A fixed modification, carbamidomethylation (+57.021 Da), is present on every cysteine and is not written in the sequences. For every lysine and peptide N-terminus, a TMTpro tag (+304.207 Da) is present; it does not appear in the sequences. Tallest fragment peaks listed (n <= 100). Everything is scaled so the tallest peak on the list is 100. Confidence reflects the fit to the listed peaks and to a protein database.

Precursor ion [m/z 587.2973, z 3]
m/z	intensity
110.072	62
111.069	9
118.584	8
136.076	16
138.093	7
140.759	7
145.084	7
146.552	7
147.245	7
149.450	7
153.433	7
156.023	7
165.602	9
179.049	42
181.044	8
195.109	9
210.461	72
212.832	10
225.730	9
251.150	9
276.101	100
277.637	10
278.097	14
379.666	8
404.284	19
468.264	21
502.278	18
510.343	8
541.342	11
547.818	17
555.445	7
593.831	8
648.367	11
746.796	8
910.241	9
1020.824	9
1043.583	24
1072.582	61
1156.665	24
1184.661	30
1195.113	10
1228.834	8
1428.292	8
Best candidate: VHQHQHIHYPC - 0.98
Modifications: only the fixed ones
Elemental formula: C72[13C]7H115N23[15N]2O19S
Mass error: +0.2 ppm
Explained intensity: 40%
Bonds covered: 5 of 10
Taxon: Python bivittatus
Measured neutral mass: 1758.870 Da
Order not fixed by the main ion series: Q3-I7, H8-Y9
Interpreted peaks: 110.072 (immonium H), 136.076 (immonium Y), 179.049 (y(1)), 276.101 (y(2)), 404.284 (b(1)), 541.342 (b(2)), 1156.665 (a(7)), 1184.661 (b(7))

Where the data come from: Taxonomy: Python bivittatus. Recorded for this sample: material: heart ventricle tissue; mixed: pooled feeding timepoints (TMT multiplex). Proteins were cut into peptides with trypsin. The instrument used was Q Exactive HF-X. The peak lists were processed by MaxQuant, which moves fragments of known charge to their 1+ m/z.